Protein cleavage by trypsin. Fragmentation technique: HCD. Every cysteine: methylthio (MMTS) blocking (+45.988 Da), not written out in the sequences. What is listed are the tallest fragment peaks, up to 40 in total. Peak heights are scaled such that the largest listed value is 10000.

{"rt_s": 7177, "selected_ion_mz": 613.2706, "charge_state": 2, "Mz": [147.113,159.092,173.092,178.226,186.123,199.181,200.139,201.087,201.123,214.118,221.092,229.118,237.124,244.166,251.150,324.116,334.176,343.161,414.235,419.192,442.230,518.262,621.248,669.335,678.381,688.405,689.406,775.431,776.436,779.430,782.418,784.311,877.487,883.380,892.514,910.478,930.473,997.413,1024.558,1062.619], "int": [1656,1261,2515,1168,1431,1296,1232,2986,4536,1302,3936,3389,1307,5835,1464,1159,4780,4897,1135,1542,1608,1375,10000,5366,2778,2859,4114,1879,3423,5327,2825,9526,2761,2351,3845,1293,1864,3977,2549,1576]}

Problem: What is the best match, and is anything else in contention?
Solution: DLNVYPAECR [0.99]

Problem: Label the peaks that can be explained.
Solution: 621.248 = y5, 784.311 = y6, 343.161 = b3, 201.123 = a2, 229.118 = b2, 883.380 = y7, 442.230 = b4, 324.116 = y2, 414.235 = a4